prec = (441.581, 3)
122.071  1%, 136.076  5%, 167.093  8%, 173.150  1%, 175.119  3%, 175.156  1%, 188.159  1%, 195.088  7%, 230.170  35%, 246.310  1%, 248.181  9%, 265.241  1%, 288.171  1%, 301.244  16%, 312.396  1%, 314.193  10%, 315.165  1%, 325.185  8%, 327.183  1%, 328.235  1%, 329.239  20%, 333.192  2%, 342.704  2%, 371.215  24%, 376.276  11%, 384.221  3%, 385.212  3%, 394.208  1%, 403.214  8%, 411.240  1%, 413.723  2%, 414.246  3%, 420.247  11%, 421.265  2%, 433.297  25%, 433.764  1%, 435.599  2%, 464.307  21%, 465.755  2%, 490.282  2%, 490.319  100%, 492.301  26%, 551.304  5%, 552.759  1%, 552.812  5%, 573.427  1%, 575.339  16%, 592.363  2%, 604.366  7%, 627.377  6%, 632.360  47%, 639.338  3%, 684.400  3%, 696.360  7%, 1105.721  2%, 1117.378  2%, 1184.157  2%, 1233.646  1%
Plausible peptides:
* (tmt)-VYM(ox)GHGGK(tmt) - 0.99
Modified residues: a TMT 6/10/11-plex tag on the N-terminus, oxidation on M3 and a TMT 6/10/11-plex tag on K8; Calculated mass: 1321.7218 Da; Protein: Cytosolic non-specific dipeptidase (CNDP2, Q96KP4); Species: Homo sapiens; Measured neutral mass: 1321.721 Da; Stretches of unproven order: none
Explained peaks: 376.276 (y1) | 433.297 (y2) | 490.319 (y3) | 627.377 (y4) | 314.193 (y4++) | 684.400 (y5) | 342.704 (y5++) | 329.239 (b1) | 492.301 (b2) | 639.338 (b3) | 696.360 (b4) | 575.339 (b3-CH4SO) | 632.360 (b4-CH4SO) | 301.244 (a1) | 464.307 (a2) | 420.247 (precursor-CH4SO+++) | 167.093 (internal-GH-CO) | 195.088 (internal-GH) | 136.076 (imm. Y) | 230.170 (whole tag)

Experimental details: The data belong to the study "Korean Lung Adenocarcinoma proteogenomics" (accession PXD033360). Sample from Homo sapiens. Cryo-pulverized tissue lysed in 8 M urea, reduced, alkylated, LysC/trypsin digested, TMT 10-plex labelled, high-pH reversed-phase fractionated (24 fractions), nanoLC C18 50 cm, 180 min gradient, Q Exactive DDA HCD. Conditions of this sample: material: lung tissue; clinical group: never-smoker lung adenocarcinoma without EGFR or ALK alteration; extract: tryptic peptides, high-pH reversed-phase fraction, global proteome; fraction: 24. The digest was prepared with trypsin. Note that the data were acquired on Q Exactive with HCD fragmentation.